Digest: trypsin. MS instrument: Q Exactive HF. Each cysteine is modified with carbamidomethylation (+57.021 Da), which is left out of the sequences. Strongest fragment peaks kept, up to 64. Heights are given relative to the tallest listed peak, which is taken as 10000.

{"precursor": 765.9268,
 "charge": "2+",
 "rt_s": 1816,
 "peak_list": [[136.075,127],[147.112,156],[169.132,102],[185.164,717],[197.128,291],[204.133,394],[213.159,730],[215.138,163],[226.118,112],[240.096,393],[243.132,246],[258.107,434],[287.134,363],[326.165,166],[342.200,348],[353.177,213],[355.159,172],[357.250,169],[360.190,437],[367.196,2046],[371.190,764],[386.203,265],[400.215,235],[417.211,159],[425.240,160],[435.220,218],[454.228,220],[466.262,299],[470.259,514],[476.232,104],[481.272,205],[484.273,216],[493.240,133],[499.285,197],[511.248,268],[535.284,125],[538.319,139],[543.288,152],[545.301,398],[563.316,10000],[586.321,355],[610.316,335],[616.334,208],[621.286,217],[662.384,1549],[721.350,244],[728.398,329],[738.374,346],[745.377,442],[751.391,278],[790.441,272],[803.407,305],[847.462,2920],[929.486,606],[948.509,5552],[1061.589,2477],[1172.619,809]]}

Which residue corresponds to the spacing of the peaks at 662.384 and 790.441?
They sit 128.057 apart, and that matches glutamine (Q) (residue mass 128.059).

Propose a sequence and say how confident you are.
VLEQLTGQVPVYGK, 99%

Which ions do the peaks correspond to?
immonium Y (136.075), y1 (147.112), internal VP-28 (169.132), a2 (185.164), internal VP (197.128), y2 (204.133), b2 (213.159), internal LT (215.138), internal EQ-18 (240.096), internal LE (243.132), internal EQ (258.107), internal TGQ (287.134), b3 (342.200), internal LEQ-18 (353.177), internal PVY (360.190), y3 (367.196), internal LEQ (371.190), internal TGQV (386.203), internal QLTG (400.215), internal PVYG (417.211), y4 (466.262), b4 (470.259), internal LEQL (484.273), y5 (563.316), y11-18^2+ (586.321), y6 (662.384), y7 (790.441), y8 (847.462), y9 (948.509), y10 (1061.589), y11-17 (1172.619)

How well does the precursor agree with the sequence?
The computed m/z is 765.9299; the error is therefore -4.1 ppm.

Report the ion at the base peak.
Assignment for m/z 563.316: y5, i.e. the last 5 residues (PVYGK), charge 1+.

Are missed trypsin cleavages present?
The peptide contains none.